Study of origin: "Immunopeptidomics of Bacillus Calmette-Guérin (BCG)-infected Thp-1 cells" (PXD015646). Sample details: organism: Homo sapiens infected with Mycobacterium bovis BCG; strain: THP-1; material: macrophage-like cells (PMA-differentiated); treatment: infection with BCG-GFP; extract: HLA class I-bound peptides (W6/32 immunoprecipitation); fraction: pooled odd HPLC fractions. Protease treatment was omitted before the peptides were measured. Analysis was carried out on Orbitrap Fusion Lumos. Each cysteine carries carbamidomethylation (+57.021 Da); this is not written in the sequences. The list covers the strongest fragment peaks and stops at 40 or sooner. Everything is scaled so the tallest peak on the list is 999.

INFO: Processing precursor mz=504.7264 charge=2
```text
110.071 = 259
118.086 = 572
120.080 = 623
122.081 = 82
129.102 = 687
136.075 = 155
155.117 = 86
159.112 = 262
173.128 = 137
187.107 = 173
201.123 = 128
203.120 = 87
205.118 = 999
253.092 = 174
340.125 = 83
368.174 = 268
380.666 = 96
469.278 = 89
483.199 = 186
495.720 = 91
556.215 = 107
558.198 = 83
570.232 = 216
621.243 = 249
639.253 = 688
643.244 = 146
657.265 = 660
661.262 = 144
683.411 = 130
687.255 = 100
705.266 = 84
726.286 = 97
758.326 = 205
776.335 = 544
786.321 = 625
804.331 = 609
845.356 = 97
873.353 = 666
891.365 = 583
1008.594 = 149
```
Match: VMHDSSFSV
Estimated confidence: confident
Modified residues: none
Molecular formula: C43H65N11O15S
Error: +0.0 ppm
Matched intensity: 72%
Bond coverage: 6 of 8
Residues the ladder does not order: V1-H3
Peak annotations: immonium H = 110.071 | y1 = 118.086 | immonium F = 120.080 | y2-H2O = 187.107 | a2 = 203.120 | y2 = 205.118 | int HD = 253.092 | int HDS = 340.125 | b3 = 368.174 | y7-H2O 2+ = 380.666 | b4 = 483.199 | prec-H2O 2+ = 495.720 | b5 = 570.232 | b6-H2O = 639.253 | b6 = 657.265 | a7 = 776.335 | b7-H2O = 786.321 | b7 = 804.331 | b8-H2O = 873.353 | b8 = 891.365